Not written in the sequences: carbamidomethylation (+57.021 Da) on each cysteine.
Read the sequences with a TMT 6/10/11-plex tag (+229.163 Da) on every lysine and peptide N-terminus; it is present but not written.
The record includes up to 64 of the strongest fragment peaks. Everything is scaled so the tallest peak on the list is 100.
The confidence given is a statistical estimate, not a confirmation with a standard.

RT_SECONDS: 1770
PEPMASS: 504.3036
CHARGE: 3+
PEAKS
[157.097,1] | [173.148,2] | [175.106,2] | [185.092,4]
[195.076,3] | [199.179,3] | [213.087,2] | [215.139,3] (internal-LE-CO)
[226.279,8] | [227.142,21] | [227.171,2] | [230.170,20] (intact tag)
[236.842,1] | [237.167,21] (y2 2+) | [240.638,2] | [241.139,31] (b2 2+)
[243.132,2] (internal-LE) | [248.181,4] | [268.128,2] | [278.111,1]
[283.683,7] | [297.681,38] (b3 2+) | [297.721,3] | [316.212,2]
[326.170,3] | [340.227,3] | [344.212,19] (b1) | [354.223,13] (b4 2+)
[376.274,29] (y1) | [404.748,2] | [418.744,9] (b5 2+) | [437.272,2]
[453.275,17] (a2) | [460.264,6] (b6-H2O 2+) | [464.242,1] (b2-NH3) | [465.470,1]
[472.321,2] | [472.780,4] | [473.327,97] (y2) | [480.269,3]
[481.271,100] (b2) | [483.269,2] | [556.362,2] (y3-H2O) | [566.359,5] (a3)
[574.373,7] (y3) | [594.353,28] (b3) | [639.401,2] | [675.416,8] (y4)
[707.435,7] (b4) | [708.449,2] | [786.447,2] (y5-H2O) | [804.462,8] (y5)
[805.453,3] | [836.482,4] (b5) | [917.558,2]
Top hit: NHLLETTPK
Confidence: high, 99%
Modifications: only the fixed ones
Formula: C62[13C]8H117N15[15N]2O19
Intensity explained: 82%
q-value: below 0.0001
Taxon: Homo sapiens
Neutral mass: 1509.889 Da
Order taken from the database: none

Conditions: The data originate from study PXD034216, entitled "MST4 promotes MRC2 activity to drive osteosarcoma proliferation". The material is from Homo sapiens. Cell pellets lysed in SDT buffer, FASP trypsin digestion, TMT 6-plex labelling, high-pH reverse-phase fractionation, nanoLC C18 separation, Orbitrap data-dependent top10 HCD acquisition in positive mode. Conditions of this sample: strain: SaOS-2; material: osteosarcoma cells; tmt mix: MST4 overexpression and empty vector control, three replicates each. enzyme=trypsin. Spectra were acquired by HCD fragmentation; the instrument was Orbitrap Fusion.